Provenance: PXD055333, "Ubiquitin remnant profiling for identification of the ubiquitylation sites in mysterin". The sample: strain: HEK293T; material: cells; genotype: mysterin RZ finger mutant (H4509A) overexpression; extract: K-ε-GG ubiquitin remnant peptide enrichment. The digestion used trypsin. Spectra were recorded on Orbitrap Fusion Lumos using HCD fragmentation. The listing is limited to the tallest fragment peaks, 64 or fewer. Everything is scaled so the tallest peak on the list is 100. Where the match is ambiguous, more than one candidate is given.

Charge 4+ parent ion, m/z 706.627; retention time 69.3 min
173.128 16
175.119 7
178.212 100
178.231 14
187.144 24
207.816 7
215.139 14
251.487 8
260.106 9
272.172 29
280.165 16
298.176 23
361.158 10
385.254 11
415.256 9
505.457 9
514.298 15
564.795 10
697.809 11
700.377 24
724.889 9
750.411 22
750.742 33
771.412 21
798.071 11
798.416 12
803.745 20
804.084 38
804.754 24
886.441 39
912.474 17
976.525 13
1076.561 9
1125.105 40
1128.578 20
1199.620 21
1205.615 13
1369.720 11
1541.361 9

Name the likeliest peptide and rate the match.
LTTVC[Carbamidomethyl]PTVKPQTQGLAK[GG]DAWEIPR
Confidence in the match: 0.99
Alternatives: none found

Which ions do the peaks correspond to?
175.119  y1
187.144  a2
215.139  b2
260.106  int(VC[Carbamidomethyl])
272.172  y2
298.176  b3-H2O
385.254  y3
415.256  b4
514.298  y4
564.795  y8++
700.377  y5
750.411  y19+++
750.742  y19+++ isotope
771.412  y6
803.745  y20+++
804.084  y20+++ isotope
886.441  y7
912.474  y15++
976.525  y16++
1076.561  y18++
1125.105  y19++
1128.578  y8
1199.620  y9
1369.720  y11

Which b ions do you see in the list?
b2 and b4.

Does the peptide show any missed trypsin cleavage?
None present.

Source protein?
Tyrosine-protein kinase Yes (YES1, P07947), residues 251 to 274.